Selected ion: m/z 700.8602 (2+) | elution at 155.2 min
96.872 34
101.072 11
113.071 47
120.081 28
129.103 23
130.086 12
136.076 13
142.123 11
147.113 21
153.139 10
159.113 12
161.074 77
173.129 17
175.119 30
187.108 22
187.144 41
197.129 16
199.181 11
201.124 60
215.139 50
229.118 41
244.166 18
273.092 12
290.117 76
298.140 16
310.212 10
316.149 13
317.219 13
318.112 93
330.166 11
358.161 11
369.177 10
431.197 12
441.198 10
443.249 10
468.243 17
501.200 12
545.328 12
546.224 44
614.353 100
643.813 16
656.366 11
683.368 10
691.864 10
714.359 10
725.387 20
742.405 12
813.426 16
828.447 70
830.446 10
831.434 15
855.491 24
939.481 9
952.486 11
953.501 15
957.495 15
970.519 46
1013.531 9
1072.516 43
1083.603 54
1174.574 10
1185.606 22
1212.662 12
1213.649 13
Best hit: [Carbamidomethyl]-MELDLQPGDVVK (medium, 80%); or M[Carbamidomethyl]ELDLQPGDVVK (very low, 5%)
Peaks accounted for for the first candidate: 147.113 -> y1 +K, 614.353 -> y6, 742.405 -> y7 +Q, 855.491 -> y8 +L, 970.519 -> y9 +D, 1083.603 -> y10 +L, 1212.662 -> y11 +E, 318.112 -> b2 +[Carbamidomethyl]-ME, 431.197 -> b3 +L, 546.224 -> b4 +D, 129.103 -> y1-18, 130.086 -> y1-17, 443.249 -> y4-17, 725.387 -> y7-17, 953.501 -> y9-17, 161.074 -> a1, 290.117 -> a2, 691.864 -> p-18(2+), 201.124 -> LD-28 internal, 229.118 -> LD internal, 358.161 -> ELD internal, 369.177 -> PGDV internal, 468.243 -> PGDVV internal, 101.072 -> imm(Q)

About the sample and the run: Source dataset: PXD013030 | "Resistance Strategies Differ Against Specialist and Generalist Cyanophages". Recorded for this sample: organism: Synechococcus; treatment: cyanophage infection. Protease for the digest: trypsin. Setup: Q Exactive, HCD.